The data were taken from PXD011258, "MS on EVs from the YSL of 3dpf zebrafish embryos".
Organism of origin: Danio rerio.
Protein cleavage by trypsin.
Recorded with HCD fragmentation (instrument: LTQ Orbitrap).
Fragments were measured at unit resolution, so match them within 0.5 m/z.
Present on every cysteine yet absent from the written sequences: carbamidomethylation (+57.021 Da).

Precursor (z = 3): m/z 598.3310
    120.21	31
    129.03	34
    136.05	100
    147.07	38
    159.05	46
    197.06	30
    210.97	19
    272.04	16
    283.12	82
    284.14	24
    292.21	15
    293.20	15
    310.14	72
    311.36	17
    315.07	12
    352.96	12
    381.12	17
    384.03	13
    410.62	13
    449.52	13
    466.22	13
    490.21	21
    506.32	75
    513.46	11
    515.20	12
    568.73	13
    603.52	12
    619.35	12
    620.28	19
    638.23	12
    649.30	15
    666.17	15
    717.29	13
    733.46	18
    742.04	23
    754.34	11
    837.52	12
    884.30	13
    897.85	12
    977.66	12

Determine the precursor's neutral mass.
Applying (m/z − 1.00728) × 3 yields 1791.971 Da.

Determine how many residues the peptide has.
Residue count: 14.

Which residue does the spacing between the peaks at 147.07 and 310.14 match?
The residue matching the gap of 163.07 is tyrosine (Y), residue mass 163.06.

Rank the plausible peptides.
FYWGHKEILLPVYK (near certain)

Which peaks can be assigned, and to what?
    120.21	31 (F immonium)
    129.03	34 (y1-H2O)
    136.05	100 (Y immonium)
    147.07	38 (y1)
    159.05	46 (W immonium)
    197.06	30 (?)
    210.97	19 (?)
    272.04	16 (?)
    283.12	82 (a2)
    284.14	24 (?)
    292.21	15 (y2-H2O)
    293.20	15 (b2-H2O or y2-NH3)
    310.14	72 (y2)
    311.36	17 (?)
    315.07	12 (?)
    352.96	12 (?)
    381.12	17 (?)
    384.03	13 (?)
    410.62	13 (?)
    449.52	13 (?)
    466.22	13 (?)
    490.21	21 (?)
    506.32	75 (y4)
    513.46	11 (?)
    515.20	12 (?)
    568.73	13 (?)
    603.52	12 (?)
    619.35	12 (y5)
    620.28	19 (y10++)
    638.23	12 (?)
    649.30	15 (y11++)
    666.17	15 (?)
    717.29	13 (?)
    733.46	18 (?)
    742.04	23 (y12++)
    754.34	11 (?)
    837.52	12 (?)
    884.30	13 (?)
    897.85	12 (?)
    977.66	12 (?)

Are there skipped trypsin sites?
The chain stayed uncut after K6, which makes 1.

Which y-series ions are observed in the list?
y1, y2, y4, y5, y10, y11 and y12.

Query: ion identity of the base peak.
That peak, m/z 136.05, is Y immonium: the immonium ion of tyrosine.

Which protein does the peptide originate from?
ATP-citrate synthase isoform X1 (aclya, A0AC58ILN4), residues 532 to 545.